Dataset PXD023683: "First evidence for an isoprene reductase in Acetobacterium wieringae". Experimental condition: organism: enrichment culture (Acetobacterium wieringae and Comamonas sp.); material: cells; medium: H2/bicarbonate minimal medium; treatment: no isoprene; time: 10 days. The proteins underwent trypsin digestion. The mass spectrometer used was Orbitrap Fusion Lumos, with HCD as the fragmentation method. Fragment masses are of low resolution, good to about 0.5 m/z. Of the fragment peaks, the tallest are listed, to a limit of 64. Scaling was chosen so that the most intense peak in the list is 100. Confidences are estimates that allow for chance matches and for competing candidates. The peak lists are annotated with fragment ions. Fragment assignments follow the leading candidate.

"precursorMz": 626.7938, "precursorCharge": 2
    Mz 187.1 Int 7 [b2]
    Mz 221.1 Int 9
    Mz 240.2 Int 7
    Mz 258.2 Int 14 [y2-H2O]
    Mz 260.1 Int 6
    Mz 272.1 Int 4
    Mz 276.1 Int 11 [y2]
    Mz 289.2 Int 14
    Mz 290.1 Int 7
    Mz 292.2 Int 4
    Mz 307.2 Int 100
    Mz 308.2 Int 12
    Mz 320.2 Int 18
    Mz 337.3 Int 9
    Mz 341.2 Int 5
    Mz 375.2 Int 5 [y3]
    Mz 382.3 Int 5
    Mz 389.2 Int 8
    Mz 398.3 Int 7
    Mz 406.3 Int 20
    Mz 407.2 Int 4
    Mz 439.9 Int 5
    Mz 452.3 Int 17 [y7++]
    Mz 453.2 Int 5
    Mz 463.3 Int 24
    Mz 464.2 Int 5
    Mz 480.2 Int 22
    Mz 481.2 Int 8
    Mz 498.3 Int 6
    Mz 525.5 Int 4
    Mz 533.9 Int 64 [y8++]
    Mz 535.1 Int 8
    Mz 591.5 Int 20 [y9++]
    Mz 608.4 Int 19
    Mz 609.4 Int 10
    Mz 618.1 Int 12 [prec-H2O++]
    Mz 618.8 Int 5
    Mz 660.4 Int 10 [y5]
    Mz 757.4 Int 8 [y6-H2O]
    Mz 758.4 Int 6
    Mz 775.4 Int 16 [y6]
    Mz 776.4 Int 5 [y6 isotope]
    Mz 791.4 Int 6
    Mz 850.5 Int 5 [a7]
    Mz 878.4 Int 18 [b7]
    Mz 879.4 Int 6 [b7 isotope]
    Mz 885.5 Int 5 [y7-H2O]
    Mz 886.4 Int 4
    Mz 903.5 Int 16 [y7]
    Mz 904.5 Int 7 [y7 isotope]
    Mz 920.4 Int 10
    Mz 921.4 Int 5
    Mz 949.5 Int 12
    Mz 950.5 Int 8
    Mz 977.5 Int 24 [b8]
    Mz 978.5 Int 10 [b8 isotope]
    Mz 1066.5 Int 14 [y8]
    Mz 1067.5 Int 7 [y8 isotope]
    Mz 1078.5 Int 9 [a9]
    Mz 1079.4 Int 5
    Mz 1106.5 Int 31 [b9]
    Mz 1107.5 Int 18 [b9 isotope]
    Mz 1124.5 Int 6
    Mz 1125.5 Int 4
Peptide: ADYQDREVEK
ID confidence: 99%
PTMs: none; Calculated monoisotopic mass: 1251.5731 Da; Matched intensity: 46%; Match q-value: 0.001; Measured neutral mass: 1251.573 Da; Residues the ladder does not order: R6-E7